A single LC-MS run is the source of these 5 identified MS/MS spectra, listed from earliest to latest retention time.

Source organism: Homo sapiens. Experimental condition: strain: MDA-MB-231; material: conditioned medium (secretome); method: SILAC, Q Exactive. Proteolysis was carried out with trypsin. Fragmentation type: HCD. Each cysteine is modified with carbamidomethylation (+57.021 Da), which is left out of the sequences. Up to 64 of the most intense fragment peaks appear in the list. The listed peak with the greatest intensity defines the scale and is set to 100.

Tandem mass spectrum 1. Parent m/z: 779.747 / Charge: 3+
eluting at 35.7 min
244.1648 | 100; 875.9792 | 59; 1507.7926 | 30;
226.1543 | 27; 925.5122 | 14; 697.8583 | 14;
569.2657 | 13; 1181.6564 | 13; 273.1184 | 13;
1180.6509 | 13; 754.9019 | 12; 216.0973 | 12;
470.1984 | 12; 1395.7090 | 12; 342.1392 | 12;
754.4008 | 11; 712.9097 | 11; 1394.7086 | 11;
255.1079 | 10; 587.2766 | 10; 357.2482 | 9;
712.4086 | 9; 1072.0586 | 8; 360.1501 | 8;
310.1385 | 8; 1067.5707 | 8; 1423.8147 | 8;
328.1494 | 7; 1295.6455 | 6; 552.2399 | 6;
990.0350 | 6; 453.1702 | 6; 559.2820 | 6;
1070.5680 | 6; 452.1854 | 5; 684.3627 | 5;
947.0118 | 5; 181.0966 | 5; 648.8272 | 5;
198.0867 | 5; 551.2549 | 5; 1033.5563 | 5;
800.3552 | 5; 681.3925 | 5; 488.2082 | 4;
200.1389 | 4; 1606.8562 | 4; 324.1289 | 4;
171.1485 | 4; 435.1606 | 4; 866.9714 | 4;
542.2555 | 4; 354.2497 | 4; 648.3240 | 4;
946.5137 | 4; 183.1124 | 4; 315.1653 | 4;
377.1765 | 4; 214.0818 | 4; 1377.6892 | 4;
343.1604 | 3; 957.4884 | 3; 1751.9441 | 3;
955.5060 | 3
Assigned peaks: 244.1648 -> y2+ +PK | 357.2482 -> y3+ +I | 957.4884 -> y8+ | 1070.5680 -> y9+ +L | 1423.8147 -> y12+ +PKK | 712.4086 -> y12++ | 875.9792 -> y15++ +PTE | 925.5122 -> y16++ +V | 216.0973 -> b3+ +AGS | 273.1184 -> b4+ +G | 360.1501 -> b5+ +S | 488.2082 -> b6+ +Q | 587.2766 -> b7+ +V | 226.1543 -> y2-H2O+ | 681.3925 -> y6-H2O+ | 1180.6509 -> y10-H2O+ | 866.9714 -> y15-H2O++ | 198.0867 -> b3-H2O+ | 255.1079 -> b4-H2O+ | 342.1392 -> b5-H2O+ | 470.1984 -> b6-H2O+ | 569.2657 -> b7-H2O+ | 559.2820 -> a7+ | 310.1385 -> int. PTE-H2O | 315.1653 -> int. SQV | 328.1494 -> int. PTE | 343.1604 -> int. NEV | 354.2497 -> int. PKK | 712.9097 -> y12++ iso1 | 1181.6564 -> y10-H2O+ iso1
Possible identities:
- AGSGSQVPTEPKKLEENEVIPK (prob. 0.90)
Cleavages seen: 10 of 21
From protein: Syndecan-4 (SDC4, P31431)
Taxon: Homo sapiens

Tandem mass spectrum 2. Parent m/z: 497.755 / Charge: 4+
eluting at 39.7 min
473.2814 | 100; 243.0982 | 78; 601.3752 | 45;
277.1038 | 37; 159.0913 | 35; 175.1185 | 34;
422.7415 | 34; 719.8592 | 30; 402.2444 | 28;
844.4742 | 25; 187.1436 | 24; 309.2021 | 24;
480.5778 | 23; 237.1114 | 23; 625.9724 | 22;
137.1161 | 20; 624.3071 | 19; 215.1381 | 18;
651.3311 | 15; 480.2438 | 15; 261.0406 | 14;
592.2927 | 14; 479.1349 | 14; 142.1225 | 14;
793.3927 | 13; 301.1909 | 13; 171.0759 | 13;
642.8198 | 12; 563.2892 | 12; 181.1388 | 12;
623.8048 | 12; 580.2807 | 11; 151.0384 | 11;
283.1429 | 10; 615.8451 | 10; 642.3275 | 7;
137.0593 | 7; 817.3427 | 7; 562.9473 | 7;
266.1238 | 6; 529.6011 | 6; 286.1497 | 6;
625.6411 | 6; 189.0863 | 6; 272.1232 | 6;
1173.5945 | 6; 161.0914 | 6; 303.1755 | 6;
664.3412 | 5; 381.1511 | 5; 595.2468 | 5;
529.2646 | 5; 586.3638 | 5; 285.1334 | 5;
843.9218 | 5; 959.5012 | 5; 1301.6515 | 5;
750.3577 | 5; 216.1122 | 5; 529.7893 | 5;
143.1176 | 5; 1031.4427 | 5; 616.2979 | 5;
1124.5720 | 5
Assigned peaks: 175.1185 -> y1+ +R | 303.1755 -> y2+ +Q | 402.2444 -> y3+ +V | 473.2814 -> y4+ +A | 601.3752 -> y5+ +K | 301.1909 -> y5++ | 844.4742 -> y7+ +GW | 422.7415 -> y7++ | 959.5012 -> y8+ +D | 529.7893 -> y9++ +V | 1173.5945 -> y10+ +D | 1301.6515 -> y11+ +Q | 651.3311 -> y11++ | 719.8592 -> y12++ +H | 480.2438 -> y12+++ | 793.3927 -> y13++ +F | 529.2646 -> y13+++ | 843.9218 -> y14++ +T | 562.9473 -> y14+++ | 625.6411 -> y16+++ +TS | 215.1381 -> b2+ +IT | 286.1497 -> y2-NH3+ | 642.3275 -> y11-H2O++ | 642.8198 -> y11-NH3++ | 187.1436 -> a2+ | 161.0914 -> int. TS-CO | 171.0759 -> int. TS-H2O | 189.0863 -> int. TS | 266.1238 -> int. HQ | 272.1232 -> int. VDG | 285.1334 -> int. FH | 381.1511 -> int. HQD | 159.0913 -> W immonium | 480.5778 -> y12+++ iso1 | 529.6011 -> y13+++ iso1
Possible identities:
- ITSTFHQDVDGWKAVQR (prob. 0.99)
Cleavages seen: 15 of 16
From protein: Laminin subunit gamma-2 (LAMC2, Q13753)
Taxon: Homo sapiens

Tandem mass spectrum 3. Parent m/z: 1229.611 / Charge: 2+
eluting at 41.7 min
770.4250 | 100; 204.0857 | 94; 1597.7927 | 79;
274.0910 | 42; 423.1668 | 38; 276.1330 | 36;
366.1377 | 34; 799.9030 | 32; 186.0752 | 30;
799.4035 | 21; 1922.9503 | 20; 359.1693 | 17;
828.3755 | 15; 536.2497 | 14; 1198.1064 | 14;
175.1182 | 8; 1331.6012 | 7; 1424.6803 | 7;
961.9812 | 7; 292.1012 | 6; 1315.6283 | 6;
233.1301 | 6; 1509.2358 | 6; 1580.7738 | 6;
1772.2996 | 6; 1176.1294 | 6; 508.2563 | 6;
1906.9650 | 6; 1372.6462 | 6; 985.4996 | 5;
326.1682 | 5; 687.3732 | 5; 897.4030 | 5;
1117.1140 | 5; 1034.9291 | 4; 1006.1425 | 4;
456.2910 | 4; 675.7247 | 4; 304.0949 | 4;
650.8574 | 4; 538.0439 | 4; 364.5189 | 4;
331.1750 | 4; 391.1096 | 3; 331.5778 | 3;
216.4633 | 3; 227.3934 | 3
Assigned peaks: 175.1182 -> y1+ +R | 770.4250 -> y6+ | 1315.6283 -> y11+ | 1372.6462 -> y12+ +G | 1597.7927 -> y14+ +PK | 799.4035 -> y14++ | 1922.9503 -> y17+ +PLD | 961.9812 -> y17++ | 276.1330 -> b2+ +FQ | 423.1668 -> b3+ +M(ox) | 536.2497 -> b4+ +I | 1580.7738 -> y14-NH3+ | 359.1693 -> b3-CH4SO+ | 508.2563 -> a4+ | 326.1682 -> int. PLD | 799.9030 -> y14++ iso1
Possible identities:
- FQM(ox)IPLDPKGTSQNDPNWVVR (prob. 0.90)
Cleavages seen: 8 of 20
From protein: Thrombospondin-1 (THBS1, P07996)
Taxon: Homo sapiens

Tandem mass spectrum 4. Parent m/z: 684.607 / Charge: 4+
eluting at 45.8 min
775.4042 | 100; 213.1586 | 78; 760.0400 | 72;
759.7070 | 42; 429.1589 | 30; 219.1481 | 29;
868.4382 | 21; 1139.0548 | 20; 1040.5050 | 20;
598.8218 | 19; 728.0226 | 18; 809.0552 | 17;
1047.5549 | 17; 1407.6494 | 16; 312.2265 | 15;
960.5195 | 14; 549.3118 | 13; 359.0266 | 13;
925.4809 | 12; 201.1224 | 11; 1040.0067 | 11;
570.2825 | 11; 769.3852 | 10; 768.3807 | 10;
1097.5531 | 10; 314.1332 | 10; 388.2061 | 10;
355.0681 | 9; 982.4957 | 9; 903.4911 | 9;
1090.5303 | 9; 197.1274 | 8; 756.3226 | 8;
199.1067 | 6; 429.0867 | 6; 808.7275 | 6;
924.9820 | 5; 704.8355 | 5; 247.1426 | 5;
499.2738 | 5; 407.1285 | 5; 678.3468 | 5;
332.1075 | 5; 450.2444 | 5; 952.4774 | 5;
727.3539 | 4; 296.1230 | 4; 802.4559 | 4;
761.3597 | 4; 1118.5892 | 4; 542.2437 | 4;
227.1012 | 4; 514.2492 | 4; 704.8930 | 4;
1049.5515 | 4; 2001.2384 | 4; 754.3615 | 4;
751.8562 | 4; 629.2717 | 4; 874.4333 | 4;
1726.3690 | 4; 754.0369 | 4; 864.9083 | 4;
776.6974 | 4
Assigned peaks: 450.2444 -> y3+ +QFR | 549.3118 -> y4+ +V | 678.3468 -> y5+ +E | 775.4042 -> y6+ +P | 388.2061 -> y6++ | 903.4911 -> y7+ +K | 960.5195 -> y8+ +G | 1047.5549 -> y9+ +S | 1118.5892 -> y10+ +A | 1407.6494 -> y12+ +CE | 768.3807 -> y13++ +K | 868.4382 -> y15++ +SL | 924.9820 -> y16++ +I | 982.4957 -> y17++ +D | 1040.0067 -> y18++ +D | 1090.5303 -> y19++ +T | 727.3539 -> y19+++ | 1139.0548 -> y20++ +P | 759.7070 -> y20+++ | 808.7275 -> y21+++ +F | 213.1586 -> b2+ +LV | 312.2265 -> b3+ +V | 199.1067 -> int. PT | 201.1224 -> int. IS | 219.1481 -> int. VF-CO | 227.1012 -> int. PE | 247.1426 -> int. VF | 296.1230 -> int. PTD-H2O | 314.1332 -> int. PTD | 332.1075 -> int. TDD | 429.1589 -> int. PTDD | 542.2437 -> int. PTDDI | 629.2717 -> int. PTDDIS | 760.0400 -> y20+++ iso1 | 1040.5050 -> y18++ iso1
Possible identities:
- LVVFPTDDISLKCEASGKPEVQFR (prob. 0.99)
Cleavages seen: 18 of 23
From protein: Neural cell adhesion molecule L1 (L1CAM, P32004)
Taxon: Homo sapiens

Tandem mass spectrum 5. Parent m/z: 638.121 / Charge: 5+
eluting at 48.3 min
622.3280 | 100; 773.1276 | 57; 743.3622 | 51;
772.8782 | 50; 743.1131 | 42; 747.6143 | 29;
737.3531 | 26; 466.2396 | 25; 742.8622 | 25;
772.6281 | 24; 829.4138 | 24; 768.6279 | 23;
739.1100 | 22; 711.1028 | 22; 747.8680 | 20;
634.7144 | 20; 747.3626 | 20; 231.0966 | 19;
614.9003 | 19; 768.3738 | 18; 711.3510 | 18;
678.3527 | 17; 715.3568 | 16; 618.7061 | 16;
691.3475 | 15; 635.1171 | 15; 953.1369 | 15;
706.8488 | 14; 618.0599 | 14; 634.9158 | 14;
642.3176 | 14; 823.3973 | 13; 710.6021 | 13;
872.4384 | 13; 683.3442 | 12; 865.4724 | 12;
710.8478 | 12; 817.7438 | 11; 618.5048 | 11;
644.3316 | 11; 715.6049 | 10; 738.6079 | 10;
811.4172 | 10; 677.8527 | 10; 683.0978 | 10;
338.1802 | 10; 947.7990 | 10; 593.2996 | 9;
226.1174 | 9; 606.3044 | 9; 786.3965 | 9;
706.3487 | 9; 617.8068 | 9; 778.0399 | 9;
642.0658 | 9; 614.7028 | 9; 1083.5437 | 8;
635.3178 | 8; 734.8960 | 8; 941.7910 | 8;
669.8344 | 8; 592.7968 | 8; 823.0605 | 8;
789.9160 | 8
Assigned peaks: 338.1802 -> y2+ +YR | 466.2396 -> y3+ +Q | 622.3280 -> y5+ +GV | 737.3531 -> y6+ +N(deam) | 606.3044 -> y14+++ | 786.3965 -> y19+++ | 829.4138 -> y20+++ +E | 953.1369 -> y23+++ +ENK | 634.7144 -> precursor-NH3^5 | 634.9158 -> precursor-NH3^5 iso1 | 635.1171 -> precursor-NH3^5 iso2 | 635.3178 -> precursor-NH3^5 iso3
Possible identities:
- VTEENKELANELRRPPLCYHN(deam)GVQYR (prob. 0.90)
Cleavages seen: 8 of 25
From protein: Thrombospondin-1 (THBS1, P07996)
Taxon: Homo sapiens